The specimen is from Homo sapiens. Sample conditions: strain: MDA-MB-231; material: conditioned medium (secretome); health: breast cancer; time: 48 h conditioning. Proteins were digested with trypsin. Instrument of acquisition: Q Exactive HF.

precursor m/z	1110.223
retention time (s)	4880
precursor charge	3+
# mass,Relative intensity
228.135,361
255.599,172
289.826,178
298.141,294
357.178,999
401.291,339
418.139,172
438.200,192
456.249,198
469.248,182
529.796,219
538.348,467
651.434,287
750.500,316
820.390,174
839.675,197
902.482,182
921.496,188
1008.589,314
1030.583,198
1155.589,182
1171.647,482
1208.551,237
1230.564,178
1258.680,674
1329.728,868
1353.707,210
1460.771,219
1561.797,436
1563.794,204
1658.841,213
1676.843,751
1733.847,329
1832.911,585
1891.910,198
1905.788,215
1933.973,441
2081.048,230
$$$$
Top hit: (cam)-GIEVSSSELGMTFTGVDTMASYEEVLHLLR
Confidence: leaning, 70%
Also possible: none
Assignments:
  228.135 b2
  357.178 b3
  401.291 y3
  456.249 b4
  538.348 y4
  651.434 y5
  750.500 y6
  1008.589 y8
  1171.647 y9
  1230.564 b12-H2O
  1258.680 y10
  1329.728 y11
  1460.771 y12
  1561.797 y13
  1658.841 y14-H2O
  1676.843 y14
  1832.911 y16
  1933.973 y17
  2081.048 y18